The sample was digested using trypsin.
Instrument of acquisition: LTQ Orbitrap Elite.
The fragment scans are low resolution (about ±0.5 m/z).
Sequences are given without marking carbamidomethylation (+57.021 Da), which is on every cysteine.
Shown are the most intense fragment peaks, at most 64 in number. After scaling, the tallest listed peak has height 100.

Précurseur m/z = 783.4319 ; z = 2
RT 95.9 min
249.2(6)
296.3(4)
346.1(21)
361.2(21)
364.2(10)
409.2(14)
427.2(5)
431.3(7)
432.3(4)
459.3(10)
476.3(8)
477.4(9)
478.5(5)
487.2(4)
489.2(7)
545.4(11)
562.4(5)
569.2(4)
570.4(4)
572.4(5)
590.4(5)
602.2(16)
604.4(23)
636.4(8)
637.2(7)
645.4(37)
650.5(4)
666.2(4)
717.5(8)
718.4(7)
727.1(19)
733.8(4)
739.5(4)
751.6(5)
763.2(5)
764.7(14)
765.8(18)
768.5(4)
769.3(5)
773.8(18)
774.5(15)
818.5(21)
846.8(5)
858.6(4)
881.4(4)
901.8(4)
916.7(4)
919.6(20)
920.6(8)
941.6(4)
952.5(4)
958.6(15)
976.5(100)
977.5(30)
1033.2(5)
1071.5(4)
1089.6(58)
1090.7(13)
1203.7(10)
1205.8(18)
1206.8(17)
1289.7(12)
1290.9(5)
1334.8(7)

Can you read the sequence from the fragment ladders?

The precursor at m/z 783.4319 with charge 2+ has a neutral mass of 1564.849 Da.

y ions in order from the C-terminus, measured from water plus a proton (19.018):
y 361.2: +342.2 = a gap that fits R + W (order open)
y 476.3: +115.1 = D
y 604.4: +128.1 = K/Q
y 717.5: +113.1 = L/I
y 818.5: +101.0 = T
y 919.6: +101.1 = T
y 976.5: +56.9 = G
y 1089.6: +113.1 = L/I
y 1289.7: +200.1 = a gap that fits A + E, or L/I + S, or T + V (order open)
From the final y ion to the whole peptide (MH+): 276.2 = a gap that fits E + F, or E + M(+15.99), or L/I + Y (order open)

b series | from N-terminus | start H+ (1.007):
b 364.2: +363.2 = residues not identified by this step
b 477.4: +113.2 = L/I
b 590.4: +113.0 = L/I
b 1090.7: +500.3 = residues not identified by this step
b 1205.8: +115.1 = D
b 1334.8: +129.0 = E
Remaining mass between the last b ion and MH+ - H2O: 213.0 = a gap that fits G + R, or N + V (order open)

b 364.2 plus y 1289.7 differs from the neutral mass plus two protons by 87.0 = S

What the steps support is [276.2 Da]SLLGTTL(K/Q)DE[213.0 Da]; they leave the rest open. L = Leu or Ile.

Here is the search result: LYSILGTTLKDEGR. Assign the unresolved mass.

Gap 276.2 -> LY (276.147)
Gap 213.0 -> GR (213.123)
Whole peptide: calculated 1564.846 Da, measured 1564.849.

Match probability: 99%
Explained peaks: 249.2 -> a2 | 346.1 -> b3-H2O | 361.2 -> y3 | 364.2 -> b3 | 459.3 -> y4-NH3 or b4-H2O | 476.3 -> y4 | 477.4 -> b4 | 545.4 -> y10 2+ | 562.4 -> a5 | 572.4 -> b5-H2O | 590.4 -> b5 | 602.2 -> y11 2+ | 604.4 -> y5 | 645.4 -> y12 2+ | 717.5 -> y6 | 727.1 -> y13 2+ | 774.5 -> precursor-H2O 2+ | 818.5 -> y7 | 919.6 -> y8 | 920.6 -> y8 isotope | 958.6 -> y9-H2O | 976.5 -> y9 | 977.5 -> y9 isotope | 1089.6 -> y10 | 1090.7 -> b10 | 1205.8 -> b11 | 1206.8 -> b11 isotope | 1289.7 -> y12 | 1334.8 -> b12